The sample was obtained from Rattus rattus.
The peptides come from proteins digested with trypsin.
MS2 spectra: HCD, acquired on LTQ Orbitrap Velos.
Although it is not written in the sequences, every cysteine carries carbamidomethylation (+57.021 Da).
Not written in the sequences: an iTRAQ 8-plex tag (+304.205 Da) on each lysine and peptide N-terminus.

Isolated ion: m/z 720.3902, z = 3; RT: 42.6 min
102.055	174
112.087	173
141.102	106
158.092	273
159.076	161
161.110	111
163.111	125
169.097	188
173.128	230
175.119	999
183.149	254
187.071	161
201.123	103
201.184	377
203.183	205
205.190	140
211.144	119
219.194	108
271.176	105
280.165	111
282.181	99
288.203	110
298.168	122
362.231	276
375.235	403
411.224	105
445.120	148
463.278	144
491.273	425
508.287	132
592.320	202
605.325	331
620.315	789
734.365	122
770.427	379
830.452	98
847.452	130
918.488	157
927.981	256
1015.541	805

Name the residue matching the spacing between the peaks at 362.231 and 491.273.
Observed difference: 129.042. Matching residue: glutamate (E). Residue mass: 129.043.

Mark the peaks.
| m/z | ion |
|---|---|
| 102.055 | Imm-E |
| 112.087 | Imm-R-NH3 |
| 141.102 | internal PA-CO |
| 158.092 | y1-NH3 |
| 159.076 | internal SA |
| 169.097 | internal PA |
| 173.128 | internal LS-CO |
| 175.119 | y1 |
| 183.149 | internal PL-CO |
| 201.123 | internal LS |
| 211.144 | internal PL |
| 271.176 | y2-NH3 |
| 282.181 | internal PAL |
| 288.203 | y2 |
| 362.231 | b1 |
| 375.235 | y3 |
| 411.224 | internal PALE |
| 463.278 | a2 |
| 491.273 | b2 |
| 592.320 | a3 |
| 605.325 | y5 |
| 620.315 | b3 |
| 734.365 | y6 |
| 770.427 | y14 2+ |
| 830.452 | b5 |
| 847.452 | y7 |
| 918.488 | y8 |
| 1015.541 | y9 |

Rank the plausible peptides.
GEEPLSARPALETESLR (confidence 0.99)

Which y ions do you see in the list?
y1, y2, y3, y5, y6, y7, y8, y9 and y14.

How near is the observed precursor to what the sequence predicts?
From the calculated m/z, 720.3918, an error of -2.3 ppm follows.

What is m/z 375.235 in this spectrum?
For m/z 375.235, the assignment is y3: the last 3 residues (SLR), charge 1+.